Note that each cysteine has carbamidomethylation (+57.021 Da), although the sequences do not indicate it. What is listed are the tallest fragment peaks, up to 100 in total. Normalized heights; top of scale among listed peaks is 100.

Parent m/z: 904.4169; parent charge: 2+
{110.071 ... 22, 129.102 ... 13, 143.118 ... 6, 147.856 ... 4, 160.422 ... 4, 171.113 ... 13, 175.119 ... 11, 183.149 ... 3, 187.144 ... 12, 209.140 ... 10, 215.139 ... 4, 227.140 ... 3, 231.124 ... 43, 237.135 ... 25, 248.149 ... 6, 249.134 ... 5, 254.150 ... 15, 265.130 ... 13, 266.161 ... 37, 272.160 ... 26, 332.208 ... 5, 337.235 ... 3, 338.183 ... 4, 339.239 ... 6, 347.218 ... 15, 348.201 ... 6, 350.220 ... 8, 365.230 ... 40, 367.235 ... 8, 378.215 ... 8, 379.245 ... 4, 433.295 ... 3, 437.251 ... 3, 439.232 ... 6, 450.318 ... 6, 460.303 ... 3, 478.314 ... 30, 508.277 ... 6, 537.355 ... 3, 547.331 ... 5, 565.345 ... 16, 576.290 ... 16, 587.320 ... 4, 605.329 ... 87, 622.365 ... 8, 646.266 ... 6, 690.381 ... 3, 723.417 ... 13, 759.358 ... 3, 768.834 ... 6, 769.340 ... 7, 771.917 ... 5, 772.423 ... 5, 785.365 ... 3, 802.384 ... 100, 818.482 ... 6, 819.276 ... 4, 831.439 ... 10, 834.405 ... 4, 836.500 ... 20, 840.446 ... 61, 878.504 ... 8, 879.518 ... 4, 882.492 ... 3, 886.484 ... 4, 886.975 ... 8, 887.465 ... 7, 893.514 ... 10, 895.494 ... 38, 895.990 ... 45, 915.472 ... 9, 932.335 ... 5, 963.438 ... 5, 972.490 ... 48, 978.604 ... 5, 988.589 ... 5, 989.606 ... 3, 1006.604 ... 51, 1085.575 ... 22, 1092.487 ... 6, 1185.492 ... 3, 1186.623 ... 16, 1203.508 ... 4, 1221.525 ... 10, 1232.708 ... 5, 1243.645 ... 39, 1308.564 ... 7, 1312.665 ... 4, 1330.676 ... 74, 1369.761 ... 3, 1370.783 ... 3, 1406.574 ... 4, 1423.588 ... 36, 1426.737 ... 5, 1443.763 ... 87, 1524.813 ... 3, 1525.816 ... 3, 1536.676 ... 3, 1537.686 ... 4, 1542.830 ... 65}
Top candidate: VATLN(deam)SEEENDPPTYK
P(correct): 99%
Formula: C77H118N18O32
Error: +1.8 ppm
Explained peaks:
y1-H2O 129.102
a2 143.118
b2 171.113
b3-H2O 254.150
b3 272.160
b4-H2O 367.235
y4 508.277
y5-H2O 587.320
y5 605.329
y11-NH3(2+) 646.266
y13(2+) 768.834
y13(2+) 13C 769.340
y7 834.405
y8 963.438
y9 1092.487
b11-H2O 1185.492
b11 1203.508
y10 1221.525
y11 1308.564
y12-NH3 1406.574
y12 1423.588
y13 1536.676
y13 13C 1537.686

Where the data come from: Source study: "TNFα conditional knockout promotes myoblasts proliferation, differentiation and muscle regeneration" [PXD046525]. Organism: Mus musculus. Digestion was done with trypsin. MS2 spectra: HCD, acquired on Orbitrap Exploris 480.